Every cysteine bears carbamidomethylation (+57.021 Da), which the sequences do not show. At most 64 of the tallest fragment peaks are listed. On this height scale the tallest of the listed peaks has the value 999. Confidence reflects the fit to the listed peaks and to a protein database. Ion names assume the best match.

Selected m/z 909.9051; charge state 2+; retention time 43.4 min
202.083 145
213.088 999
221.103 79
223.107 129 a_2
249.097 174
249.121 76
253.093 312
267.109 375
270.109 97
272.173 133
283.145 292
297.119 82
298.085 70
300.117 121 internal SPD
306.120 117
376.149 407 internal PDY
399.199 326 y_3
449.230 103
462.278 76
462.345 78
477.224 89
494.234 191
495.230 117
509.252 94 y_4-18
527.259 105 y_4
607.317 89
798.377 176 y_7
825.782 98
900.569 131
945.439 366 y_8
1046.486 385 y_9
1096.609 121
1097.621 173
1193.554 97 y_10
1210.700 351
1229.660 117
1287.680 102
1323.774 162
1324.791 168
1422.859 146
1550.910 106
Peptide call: YSPDYFTFGDVQHDK (0.90)
PTMs: none; Elemental formula: C84H111N19O27; Explained intensity: 29%

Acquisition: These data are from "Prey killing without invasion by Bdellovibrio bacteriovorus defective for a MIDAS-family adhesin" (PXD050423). Conditions of this sample: organism: Escherichia coli prey with Bdellovibrio bacteriovorus predator; strain: B. bacteriovorus HD100 Δbd0875 on E. coli S17-1; material: empty bdelloplasts enriched by Percoll gradient; genotype: predator deletion of bd0875 (MIDAS adhesin). Digestion protease: trypsin. Run on Q Exactive, fragmented with HCD.